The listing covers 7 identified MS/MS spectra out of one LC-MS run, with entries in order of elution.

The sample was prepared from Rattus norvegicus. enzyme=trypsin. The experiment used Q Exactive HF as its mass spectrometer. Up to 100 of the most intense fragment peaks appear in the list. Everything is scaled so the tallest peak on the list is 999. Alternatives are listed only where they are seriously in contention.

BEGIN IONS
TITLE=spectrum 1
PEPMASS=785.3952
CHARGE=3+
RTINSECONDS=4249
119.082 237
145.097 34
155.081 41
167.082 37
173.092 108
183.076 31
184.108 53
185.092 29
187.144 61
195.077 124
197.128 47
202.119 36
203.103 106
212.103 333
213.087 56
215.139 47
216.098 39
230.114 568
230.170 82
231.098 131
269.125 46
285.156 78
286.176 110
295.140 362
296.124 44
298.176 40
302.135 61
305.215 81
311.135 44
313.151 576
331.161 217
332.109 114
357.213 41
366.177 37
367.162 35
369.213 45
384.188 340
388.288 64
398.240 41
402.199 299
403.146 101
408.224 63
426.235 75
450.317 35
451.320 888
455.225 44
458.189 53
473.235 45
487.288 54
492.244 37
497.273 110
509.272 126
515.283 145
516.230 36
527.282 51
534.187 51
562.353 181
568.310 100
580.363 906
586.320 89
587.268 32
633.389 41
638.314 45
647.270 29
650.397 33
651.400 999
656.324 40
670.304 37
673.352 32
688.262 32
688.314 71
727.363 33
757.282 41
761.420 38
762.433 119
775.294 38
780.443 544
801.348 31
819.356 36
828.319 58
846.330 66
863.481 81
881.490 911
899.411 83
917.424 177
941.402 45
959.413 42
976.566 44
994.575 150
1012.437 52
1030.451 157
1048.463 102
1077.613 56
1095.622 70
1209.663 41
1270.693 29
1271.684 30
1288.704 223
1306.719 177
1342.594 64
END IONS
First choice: TQTAIASEDMPNTLTEAEK[TMTpro]
Estimated probability: 99%
Modified residues: a TMTpro tag on K19
Theoretical neutral mass: 2353.1644 Da
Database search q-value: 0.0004
Observed mass: 2353.164 Da
Order not fixed by the main ion series: T1-Q2, E8-D9
Fragment ions:
651.400	y(3)
881.490	y(5)
580.363	y(2)
451.320	y(1)
313.151	b(3)-H2O
230.114	b(2)
780.443	y(4)
384.188	b(4)-H2O
212.103	b(2)-H2O
402.199	b(4)
1288.704	y(9)-H2O
331.161	b(3)
562.353	y(2)-H2O
917.424	b(9)
1306.719	y(9)
1030.451	b(10)-H2O
994.575	y(6)
515.283	b(5)
231.098	TE internal
762.433	y(4)-H2O
332.109	SED internal
286.176	TAI internal
497.273	b(5)-H2O
173.092	TA internal
203.103	TE-CO internal
1048.463	b(10)
403.146	ASED internal
568.310	b(6)-H2O
586.320	b(6)
899.411	b(9)-H2O
305.215	intact tag
863.481	y(5)-H2O
426.235	PNTL internal
1095.622	y(7)
1342.594	b(13)-H2O
302.135	TEA internal
187.144	TL-CO internal
1077.613	y(7)-H2O
213.087	b(2)-NH3
487.288	a(5)
527.282	PNTLT internal
197.128	TL-H2O internal
215.139	TL internal
976.566	y(6)-H2O
633.389	y(3)-H2O
357.213	TAIA internal
1209.663	y(8)
155.081	TA-H2O internal
656.324	b(7)-NH3
216.098	NT internal
202.119	a(2)
145.097	TA-CO internal
673.352	b(7)

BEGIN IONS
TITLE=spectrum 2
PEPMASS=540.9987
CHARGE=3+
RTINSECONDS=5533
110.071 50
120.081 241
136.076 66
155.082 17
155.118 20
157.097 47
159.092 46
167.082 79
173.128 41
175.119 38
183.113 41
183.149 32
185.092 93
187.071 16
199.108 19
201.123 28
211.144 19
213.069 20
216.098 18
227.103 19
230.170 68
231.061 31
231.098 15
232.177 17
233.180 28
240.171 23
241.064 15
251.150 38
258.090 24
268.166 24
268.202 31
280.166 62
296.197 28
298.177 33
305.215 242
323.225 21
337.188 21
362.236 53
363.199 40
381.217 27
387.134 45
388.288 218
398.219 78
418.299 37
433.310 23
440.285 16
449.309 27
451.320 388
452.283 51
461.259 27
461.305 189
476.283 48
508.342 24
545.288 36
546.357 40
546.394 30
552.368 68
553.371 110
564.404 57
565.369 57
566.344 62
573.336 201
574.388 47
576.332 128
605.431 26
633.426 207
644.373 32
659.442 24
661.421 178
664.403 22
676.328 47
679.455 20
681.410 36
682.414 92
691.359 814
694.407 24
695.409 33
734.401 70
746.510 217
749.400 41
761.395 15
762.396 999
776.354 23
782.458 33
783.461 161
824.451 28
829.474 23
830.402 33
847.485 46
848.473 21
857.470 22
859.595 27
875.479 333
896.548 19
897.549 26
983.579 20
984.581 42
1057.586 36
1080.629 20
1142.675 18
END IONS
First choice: [TMTpro]-GVDDALLS[Dehydrated]LK[TMTpro]
Estimated probability: 90%
Modified residues: a TMTpro tag on the N-terminus, dehydration on S8 and a TMTpro tag on K10
Theoretical neutral mass: 1619.9744 Da
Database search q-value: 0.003
Observed mass: 1619.974 Da
Order not fixed by the main ion series: none
Fragment ions:
762.396	b(5)
691.359	b(4)
451.320	y(1)
875.479	b(6)
305.215	intact tag
746.510	y(4)
633.426	y(3)
461.305	b(2)
576.332	b(3)
734.401	a(5)
564.404	y(2)
362.236	b(1)
847.485	a(6)
183.113	LS[Dehydrated] internal
1057.586	b(8)
231.061	DD internal
546.394	y(2)-H2O
296.197	LLS[Dehydrated] internal
859.595	y(5)
433.310	a(2)
857.470	b(6)-H2O
155.118	LS[Dehydrated]-CO internal
1142.675	y(8)-H2O
187.071	DA internal

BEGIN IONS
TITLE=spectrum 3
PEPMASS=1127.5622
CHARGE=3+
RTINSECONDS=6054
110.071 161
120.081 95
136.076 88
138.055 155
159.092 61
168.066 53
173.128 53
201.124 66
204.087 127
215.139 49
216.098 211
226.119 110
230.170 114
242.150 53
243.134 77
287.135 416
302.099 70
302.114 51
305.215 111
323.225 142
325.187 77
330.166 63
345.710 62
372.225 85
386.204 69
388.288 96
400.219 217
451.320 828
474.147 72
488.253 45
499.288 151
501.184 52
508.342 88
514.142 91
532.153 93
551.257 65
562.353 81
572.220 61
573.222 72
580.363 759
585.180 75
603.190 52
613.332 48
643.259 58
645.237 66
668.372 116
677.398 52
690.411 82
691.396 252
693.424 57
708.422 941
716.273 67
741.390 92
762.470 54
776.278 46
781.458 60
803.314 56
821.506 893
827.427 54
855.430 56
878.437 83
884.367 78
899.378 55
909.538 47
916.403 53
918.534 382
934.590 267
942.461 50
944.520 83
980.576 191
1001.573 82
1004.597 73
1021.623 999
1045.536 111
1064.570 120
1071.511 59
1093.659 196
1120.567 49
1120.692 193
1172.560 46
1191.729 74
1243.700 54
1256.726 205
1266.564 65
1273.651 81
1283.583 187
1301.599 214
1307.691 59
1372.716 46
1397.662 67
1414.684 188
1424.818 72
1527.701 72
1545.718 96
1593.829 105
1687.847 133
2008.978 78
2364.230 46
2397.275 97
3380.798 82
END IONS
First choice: SQAIVNQNSETELMLEGDDDAVSLLQEK[TMTpro]
Estimated probability: 99%
Modified residues: a TMTpro tag on K28
Theoretical neutral mass: 3379.6626 Da
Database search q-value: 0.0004
Observed mass: 3379.665 Da
Order not fixed by the main ion series: S1-Q2, L15-E16, G17-D20
Fragment ions:
1021.623	y(6)
708.422	y(3)
821.506	y(4)
451.320	y(1)
580.363	y(2)
287.135	b(3)
934.590	y(5)
691.396	y(3)-NH3
400.219	b(4)
1301.599	b(12)
216.098	b(2)
1120.692	y(7)
1414.684	b(13)
1283.583	b(12)-H2O
499.288	b(5)
305.215	intact tag
1593.829	y(12)
1545.718	b(14)
741.390	b(7)
372.225	a(4)
690.411	y(3)-H2O
562.353	y(2)-H2O
243.134	EL internal
1191.729	y(8)
1004.597	y(6)-NH3
1527.701	b(14)-H2O
302.099	EGD internal
1397.662	b(13)-NH3
201.124	SL internal
345.710	y(3)-H2O++
1071.511	b(10)
855.430	b(8)
242.150	LQ internal
173.128	SL-CO internal
942.461	b(9)
215.139	EL-CO internal
613.332	b(6)
1172.560	b(11)

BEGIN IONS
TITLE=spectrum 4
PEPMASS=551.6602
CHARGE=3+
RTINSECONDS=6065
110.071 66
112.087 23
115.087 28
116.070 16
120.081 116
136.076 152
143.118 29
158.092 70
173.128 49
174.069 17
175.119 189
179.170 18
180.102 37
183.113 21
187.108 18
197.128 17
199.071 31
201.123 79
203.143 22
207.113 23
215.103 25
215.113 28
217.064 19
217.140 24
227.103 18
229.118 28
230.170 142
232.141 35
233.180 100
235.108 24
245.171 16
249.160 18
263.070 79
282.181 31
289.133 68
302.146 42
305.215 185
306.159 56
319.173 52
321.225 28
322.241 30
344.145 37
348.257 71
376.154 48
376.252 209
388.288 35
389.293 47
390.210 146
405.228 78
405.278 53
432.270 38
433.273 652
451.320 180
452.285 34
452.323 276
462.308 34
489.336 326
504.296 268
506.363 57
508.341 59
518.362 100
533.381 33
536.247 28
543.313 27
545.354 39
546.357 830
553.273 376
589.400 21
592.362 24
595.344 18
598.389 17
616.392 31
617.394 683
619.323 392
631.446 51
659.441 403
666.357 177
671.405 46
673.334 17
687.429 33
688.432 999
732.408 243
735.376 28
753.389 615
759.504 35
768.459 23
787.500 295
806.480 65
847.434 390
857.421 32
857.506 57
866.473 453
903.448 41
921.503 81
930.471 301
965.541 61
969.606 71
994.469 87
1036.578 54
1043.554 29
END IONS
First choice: [TMTpro]-AIQAVLSLYASGR
Estimated probability: 99%
Modified residues: a TMTpro tag on the N-terminus
Theoretical neutral mass: 1651.9582 Da
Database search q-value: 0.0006
Observed mass: 1651.959 Da
Order not fixed by the main ion series: none
Fragment ions:
688.432	b(4)
617.394	b(3)
753.389	y(7)
866.473	y(8)
553.273	y(5)
489.336	b(2)
787.500	b(5)
376.252	b(1)
175.119	y(1)
305.215	intact tag
666.357	y(6)
136.076	immonium Y
390.210	y(4)
201.123	LS internal
969.606	b(7)-H2O
348.257	a(1)
158.092	y(1)-NH3
965.541	y(9)
1036.578	y(10)
319.173	y(3)
173.128	LS-CO internal
671.405	b(4)-NH3
302.146	y(3)-NH3
759.504	a(5)
232.141	y(2)
536.247	y(5)-NH3
215.113	y(2)-NH3
735.376	y(7)-H2O
235.108	YA internal
207.113	YA-CO internal
112.087	immonium R-NH3
183.113	LS-H2O internal
589.400	a(3)

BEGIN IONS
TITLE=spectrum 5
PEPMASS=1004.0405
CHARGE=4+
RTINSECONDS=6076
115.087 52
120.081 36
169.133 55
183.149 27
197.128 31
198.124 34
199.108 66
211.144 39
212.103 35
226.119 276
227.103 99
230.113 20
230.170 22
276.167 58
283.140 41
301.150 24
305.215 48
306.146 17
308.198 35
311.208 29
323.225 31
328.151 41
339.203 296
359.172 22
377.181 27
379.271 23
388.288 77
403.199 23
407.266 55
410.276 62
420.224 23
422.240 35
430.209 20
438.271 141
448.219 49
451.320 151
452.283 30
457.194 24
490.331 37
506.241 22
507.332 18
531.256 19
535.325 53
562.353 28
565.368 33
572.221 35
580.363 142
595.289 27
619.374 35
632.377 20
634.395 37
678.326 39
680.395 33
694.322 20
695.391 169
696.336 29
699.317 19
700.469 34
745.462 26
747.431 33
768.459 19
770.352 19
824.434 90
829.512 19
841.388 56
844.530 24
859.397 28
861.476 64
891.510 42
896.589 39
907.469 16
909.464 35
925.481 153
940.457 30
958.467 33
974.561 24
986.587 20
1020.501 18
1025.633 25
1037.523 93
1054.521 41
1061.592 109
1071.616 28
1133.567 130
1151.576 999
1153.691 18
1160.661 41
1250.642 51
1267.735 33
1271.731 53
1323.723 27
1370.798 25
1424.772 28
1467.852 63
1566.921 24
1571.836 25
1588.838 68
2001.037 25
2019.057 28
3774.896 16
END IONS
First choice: AASAFFTYVSLNQEGK[TMTpro]PLPVPQLVPETEDEK[TMTpro]
Estimated probability: 99%
Modified residues: a TMTpro tag on K16 and a TMTpro tag on K31
Theoretical neutral mass: 4012.1330 Da
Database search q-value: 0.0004
Observed mass: 4012.133 Da
Order not fixed by the main ion series: A1-S3, S10-K16, P17-V20, P21-L23
Fragment ions:
1151.576	y(7)
339.203	PQL internal
226.119	PQ internal
695.391	y(3)
925.481	y(5)
451.320	y(1)
580.363	y(2)
438.271	VPQL internal
1133.567	y(7)-H2O
227.103	PE internal
824.434	y(4)
1588.838	y(11)
199.108	PE-CO internal
841.388	b(8)-H2O
169.133	PV-CO internal
407.266	PLPV internal
535.325	PVPQL internal
115.087	a(2)
1250.642	y(8)
448.219	b(5)
305.215	intact tag
328.151	PET internal
283.140	b(4)-H2O
1054.521	y(6)
211.144	PL internal
678.326	b(7)-H2O
490.331	GK[TMTpro] internal
634.395	PVPQLV internal
120.081	immonium F
422.240	PVPQ internal
572.221	PETED internal
212.103	b(3)-H2O
619.374	EGK[TMTpro] internal
308.198	PLP internal
700.469	GK[TMTpro]PL internal
198.124	PQ-CO internal
747.431	QEGK[TMTpro] internal
958.467	b(9)
197.128	PV internal
940.457	b(9)-H2O
696.336	b(7)
562.353	y(2)-H2O
2019.057	b(16)
859.397	b(8)
183.149	PL-CO internal
595.289	b(6)
377.181	ASAF internal
2001.037	b(16)-H2O
457.194	PETE internal
301.150	b(4)
420.224	a(5)
430.209	b(5)-H2O
230.113	b(3)
632.377	PLPVPQ internal
306.146	SAF internal
907.469	y(5)-H2O

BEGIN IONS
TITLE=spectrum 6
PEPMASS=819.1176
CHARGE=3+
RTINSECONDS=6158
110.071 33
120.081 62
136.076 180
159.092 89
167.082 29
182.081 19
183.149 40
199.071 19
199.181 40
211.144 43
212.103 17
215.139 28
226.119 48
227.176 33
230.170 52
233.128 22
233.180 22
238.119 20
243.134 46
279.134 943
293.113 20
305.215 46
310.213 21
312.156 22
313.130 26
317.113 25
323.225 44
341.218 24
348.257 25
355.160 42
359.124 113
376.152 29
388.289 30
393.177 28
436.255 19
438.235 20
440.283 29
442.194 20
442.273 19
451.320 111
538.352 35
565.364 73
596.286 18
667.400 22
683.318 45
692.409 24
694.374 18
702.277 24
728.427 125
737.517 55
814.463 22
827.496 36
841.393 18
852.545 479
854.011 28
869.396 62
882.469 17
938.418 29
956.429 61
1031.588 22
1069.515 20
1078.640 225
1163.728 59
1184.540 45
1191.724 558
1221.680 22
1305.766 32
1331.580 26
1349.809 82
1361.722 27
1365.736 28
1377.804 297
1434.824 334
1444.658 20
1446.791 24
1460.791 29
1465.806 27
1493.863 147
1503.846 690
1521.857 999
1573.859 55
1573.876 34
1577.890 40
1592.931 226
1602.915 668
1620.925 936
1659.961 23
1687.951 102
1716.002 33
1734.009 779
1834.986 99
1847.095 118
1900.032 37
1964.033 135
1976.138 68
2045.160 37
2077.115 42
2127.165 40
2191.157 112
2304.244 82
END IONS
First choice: [TMTpro]-K[TMTpro]DPELWGSVLLESNPY
Estimated probability: 99%
Modified residues: a TMTpro tag on the N-terminus and a TMTpro tag on K1
Theoretical neutral mass: 2454.3292 Da
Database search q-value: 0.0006
Observed mass: 2454.331 Da
Order not fixed by the main ion series: P3-E4
Fragment ions:
1521.857	b(8)
279.134	y(2)
1620.925	b(9)
1734.009	b(10)
1503.846	b(8)-H2O
1602.915	b(9)-H2O
1191.724	b(5)
852.545	b(2)
1434.824	b(7)
1377.804	b(6)
1592.931	a(9)
1078.640	b(4)
136.076	immonium Y
1493.863	a(8)
1847.095	b(11)
159.092	immonium W
1349.809	a(6)
1976.138	b(12)
1163.728	a(5)
737.517	b(1)
243.134	EL internal
305.215	intact tag
199.181	LL-CO internal
2045.160	b(13)-H2O
227.176	LL internal
1716.002	b(10)-H2O
376.152	y(3)-NH3
215.139	EL-CO internal
393.177	y(3)
182.081	y(1)
212.103	NP internal

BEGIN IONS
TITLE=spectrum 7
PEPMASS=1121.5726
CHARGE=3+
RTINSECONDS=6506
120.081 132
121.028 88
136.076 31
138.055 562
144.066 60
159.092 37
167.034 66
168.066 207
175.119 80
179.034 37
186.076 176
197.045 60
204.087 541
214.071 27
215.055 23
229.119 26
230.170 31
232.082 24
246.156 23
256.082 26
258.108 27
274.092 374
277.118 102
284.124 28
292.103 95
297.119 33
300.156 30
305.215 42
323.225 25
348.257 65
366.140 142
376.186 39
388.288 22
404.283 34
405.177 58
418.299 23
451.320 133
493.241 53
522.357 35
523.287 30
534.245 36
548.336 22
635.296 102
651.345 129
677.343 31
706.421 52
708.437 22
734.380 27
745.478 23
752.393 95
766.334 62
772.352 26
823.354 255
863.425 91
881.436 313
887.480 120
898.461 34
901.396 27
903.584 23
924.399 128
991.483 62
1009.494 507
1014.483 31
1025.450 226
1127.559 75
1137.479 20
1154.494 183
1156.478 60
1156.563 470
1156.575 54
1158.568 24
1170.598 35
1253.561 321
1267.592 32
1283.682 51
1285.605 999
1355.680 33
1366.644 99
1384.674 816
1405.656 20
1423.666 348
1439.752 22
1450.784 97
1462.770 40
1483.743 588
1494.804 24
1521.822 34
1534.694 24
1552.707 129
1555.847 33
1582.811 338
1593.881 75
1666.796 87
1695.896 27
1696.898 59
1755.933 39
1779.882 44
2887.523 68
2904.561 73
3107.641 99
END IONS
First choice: [TMTpro]-SMQTEQFEVVVILEGIVETTGMTC[Carbamidomethyl]QAR isolated at M+2
Estimated probability: 99%
Modified residues: a TMTpro tag on the N-terminus and carbamidomethylation on C24
Theoretical neutral mass: 3359.6736 Da
Observed mass: 3361.696 Da (M+2 peak)
Order not fixed by the main ion series: S1-M2, C24-Q25
Fragment ions:
1285.605	b(8)
1384.674	b(9)
1483.743	b(10)
1009.494	b(6)
1156.563	b(7)
1423.666	y(13)
1582.811	b(11)
1253.561	y(11)
881.436	b(5)
823.354	y(7)
1025.450	y(9)
1154.494	y(10)
120.081	immonium F
1552.707	y(14)
651.345	b(3)
924.399	y(8)
635.296	y(5)
277.118	FE internal
1366.644	y(12)
752.393	b(4)
863.425	b(5)-H2O
175.119	y(1)
991.483	b(6)-H2O
766.334	y(6)
1696.898	b(12) isotope
405.177	EQF internal
305.215	intact tag
376.186	FEV internal
534.245	y(4)
1355.680	y(24)++
1267.592	b(8)-H2O
523.287	b(2)
300.156	LEG internal
1695.896	b(12)
258.108	EQ internal
734.380	b(4)-H2O
229.119	EV internal
1534.694	y(14)-H2O
246.156	y(2)
1405.656	y(13)-H2O